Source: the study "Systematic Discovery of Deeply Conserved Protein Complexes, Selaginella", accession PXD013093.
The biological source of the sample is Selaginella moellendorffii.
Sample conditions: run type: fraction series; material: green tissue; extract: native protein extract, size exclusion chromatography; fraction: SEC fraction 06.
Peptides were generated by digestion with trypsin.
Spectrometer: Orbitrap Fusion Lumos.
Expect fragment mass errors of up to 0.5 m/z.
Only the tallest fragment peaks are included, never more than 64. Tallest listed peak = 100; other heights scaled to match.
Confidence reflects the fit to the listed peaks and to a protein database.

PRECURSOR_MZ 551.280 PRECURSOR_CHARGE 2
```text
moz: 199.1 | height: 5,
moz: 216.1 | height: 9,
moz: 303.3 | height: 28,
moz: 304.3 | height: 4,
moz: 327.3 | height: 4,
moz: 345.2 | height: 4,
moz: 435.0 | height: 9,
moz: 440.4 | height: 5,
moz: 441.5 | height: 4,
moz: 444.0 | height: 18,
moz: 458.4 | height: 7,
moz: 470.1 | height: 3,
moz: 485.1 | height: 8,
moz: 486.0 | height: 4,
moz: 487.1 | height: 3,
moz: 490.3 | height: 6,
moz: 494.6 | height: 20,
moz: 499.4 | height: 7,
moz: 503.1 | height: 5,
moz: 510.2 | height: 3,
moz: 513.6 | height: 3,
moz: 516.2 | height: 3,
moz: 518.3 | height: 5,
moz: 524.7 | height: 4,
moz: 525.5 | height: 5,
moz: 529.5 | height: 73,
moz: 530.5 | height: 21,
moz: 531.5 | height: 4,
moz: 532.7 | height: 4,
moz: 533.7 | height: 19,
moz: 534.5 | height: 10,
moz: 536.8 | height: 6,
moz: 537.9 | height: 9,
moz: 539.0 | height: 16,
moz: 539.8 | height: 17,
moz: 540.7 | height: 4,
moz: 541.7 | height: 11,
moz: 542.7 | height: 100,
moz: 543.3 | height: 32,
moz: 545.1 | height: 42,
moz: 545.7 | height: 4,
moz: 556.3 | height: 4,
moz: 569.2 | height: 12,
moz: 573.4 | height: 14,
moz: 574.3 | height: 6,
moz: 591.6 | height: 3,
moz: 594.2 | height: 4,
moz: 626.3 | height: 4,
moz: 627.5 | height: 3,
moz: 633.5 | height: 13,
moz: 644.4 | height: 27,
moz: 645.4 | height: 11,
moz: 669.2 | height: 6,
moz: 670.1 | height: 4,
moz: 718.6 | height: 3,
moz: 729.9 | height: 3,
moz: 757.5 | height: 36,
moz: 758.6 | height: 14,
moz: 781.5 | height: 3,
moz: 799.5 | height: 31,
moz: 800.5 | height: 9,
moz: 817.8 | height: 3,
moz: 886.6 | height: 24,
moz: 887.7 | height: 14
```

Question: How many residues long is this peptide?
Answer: It contains 9 residues.

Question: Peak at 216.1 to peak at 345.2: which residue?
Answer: The peaks are 129.1 apart, matching glutamate (E) with residue mass 129.0.

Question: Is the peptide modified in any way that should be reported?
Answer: No reportable modification.

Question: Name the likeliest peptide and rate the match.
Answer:
  NTELDPEKR, 99%

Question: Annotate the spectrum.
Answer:
199.1 → b2-17
216.1 → b2
303.3 → y2
327.3 → b3-18
345.2 → b3
435.0 → y7-18^2
444.0 → y7^2
458.4 → b4
494.6 → y8^2
529.5 → y4
530.5 → y4 isotope
542.7 → precursor-18^2
556.3 → b5-17
573.4 → b5
574.3 → b5 isotope
644.4 → y5
645.4 → y5 isotope
757.5 → y6
758.6 → y6 isotope
781.5 → b7-18
799.5 → b7
800.5 → b7 isotope
886.6 → y7
887.7 → y7 isotope

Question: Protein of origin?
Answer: Chlorophyll a-b binding protein, chloroplastic (Lhcb4-2, D8SQR2), residues 217 to 225; it is shared, with other genes numbering 1.

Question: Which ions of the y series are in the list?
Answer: y2, y4, y5, y6, y7 and y8.